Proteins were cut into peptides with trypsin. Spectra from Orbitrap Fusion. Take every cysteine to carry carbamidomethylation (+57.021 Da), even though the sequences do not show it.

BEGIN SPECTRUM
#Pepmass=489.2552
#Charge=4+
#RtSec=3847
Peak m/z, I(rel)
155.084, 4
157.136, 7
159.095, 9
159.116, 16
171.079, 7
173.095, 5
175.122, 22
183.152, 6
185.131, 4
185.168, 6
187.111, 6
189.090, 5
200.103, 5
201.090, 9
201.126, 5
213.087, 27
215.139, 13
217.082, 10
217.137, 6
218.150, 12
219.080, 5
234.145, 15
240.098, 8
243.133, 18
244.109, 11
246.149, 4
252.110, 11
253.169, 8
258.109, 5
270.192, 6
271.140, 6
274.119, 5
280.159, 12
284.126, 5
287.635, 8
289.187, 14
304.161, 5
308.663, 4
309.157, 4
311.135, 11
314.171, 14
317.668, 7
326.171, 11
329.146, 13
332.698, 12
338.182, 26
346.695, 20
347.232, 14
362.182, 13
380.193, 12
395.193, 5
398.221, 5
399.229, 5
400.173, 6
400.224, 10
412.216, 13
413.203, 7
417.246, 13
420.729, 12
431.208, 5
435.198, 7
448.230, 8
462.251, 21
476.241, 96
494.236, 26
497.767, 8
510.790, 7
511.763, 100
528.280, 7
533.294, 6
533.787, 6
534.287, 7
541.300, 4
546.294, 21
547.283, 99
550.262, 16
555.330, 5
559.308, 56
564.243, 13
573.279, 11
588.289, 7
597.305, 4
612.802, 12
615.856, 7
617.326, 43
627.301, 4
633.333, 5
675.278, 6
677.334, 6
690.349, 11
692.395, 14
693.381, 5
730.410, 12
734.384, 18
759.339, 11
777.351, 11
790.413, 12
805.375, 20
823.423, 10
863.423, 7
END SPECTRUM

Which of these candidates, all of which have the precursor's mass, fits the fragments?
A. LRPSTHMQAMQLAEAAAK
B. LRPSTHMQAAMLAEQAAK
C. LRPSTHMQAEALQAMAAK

It is B, LRPSTHMQAAMLAEQAAK. Tally of matched b and y ions: 10 for A, 15 for B and 10 for C.

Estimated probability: 99%
Ions assigned: 175.12 is b3-18(2+), 200.10 is internal QA, 201.13 is y2-17, 218.15 is y2, 240.10 is internal EQ-18, 253.17 is b2-17, 258.11 is internal EQ, 270.19 is b2, 271.14 is internal QAA, 289.19 is y3, 311.14 is internal AEQ-18, 314.17 is internal LAE, 329.15 is internal AEQ, 338.18 is b6-17(2+), 346.70 is b6(2+), 412.22 is b7(2+), 417.25 is y4, 476.24 is b8(2+), 511.76 is b9(2+), 528.28 is y5-18, 546.29 is y5, 547.28 is b10(2+), 555.33 is b5, 612.80 is b11(2+), 617.33 is y6, 730.41 is y7, 823.42 is b7
Further peaks fit a co-eluting peptide: ELHNPADMPDLSK (3+), giving 234.15 is y2, 243.13 is b2, 347.23 is y3, 380.19 is b3, 494.24 is b4, 559.31 is y5, 690.35 is y6, 777.35 is b7, 805.38 is y7